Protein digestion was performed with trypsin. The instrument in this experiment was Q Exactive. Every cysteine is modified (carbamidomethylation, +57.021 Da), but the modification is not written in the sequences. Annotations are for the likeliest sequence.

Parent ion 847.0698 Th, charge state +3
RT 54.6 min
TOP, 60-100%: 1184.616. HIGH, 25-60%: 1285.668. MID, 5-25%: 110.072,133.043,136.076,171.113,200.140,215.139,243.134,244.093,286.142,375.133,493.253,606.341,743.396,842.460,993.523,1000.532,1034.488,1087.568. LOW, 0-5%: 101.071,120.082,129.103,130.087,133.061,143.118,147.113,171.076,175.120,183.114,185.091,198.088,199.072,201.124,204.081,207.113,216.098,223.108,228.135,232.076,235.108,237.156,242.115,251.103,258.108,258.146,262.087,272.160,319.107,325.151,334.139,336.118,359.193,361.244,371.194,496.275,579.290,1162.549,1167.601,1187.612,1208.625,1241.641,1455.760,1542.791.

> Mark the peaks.
y1 +R (175.120); y4 +GNF (493.253); y5 +I (606.341); y6 +H (743.396); y7 +V (842.460); y9 +GT (1000.532); y10 +S (1087.568); y11 +P (1184.616); y12 +T (1285.668); y14 +GI (1455.760); y15 +S (1542.791); b3 +GDL (286.142); y11-NH3 (1167.601); a3 (258.146); GI-CO internal (143.118); GI internal (171.113); TV-H2O internal (183.114); PS internal (185.091); ASG-H2O internal (198.088); TV internal (201.124); CA-CO internal (204.081); IT internal (215.139); ASG internal (216.098); SY-CO internal (223.108); CA internal (232.076); PSG internal (242.115); LE internal (243.134); SY internal (251.103); TC internal (262.087); GIT internal (272.160); CAS internal (319.107); SGIT internal (359.193); PSGTVH internal (579.290); H immonium (110.072); F immonium (120.082); C(cam) immonium (133.043); Y immonium (136.076)

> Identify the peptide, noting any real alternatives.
{"GDLESYTCASGITPSGTVHIGNFR": "very strong, 98%"}

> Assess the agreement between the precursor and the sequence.
Theoretical m/z = 847.0676, thus error = +2.6 ppm.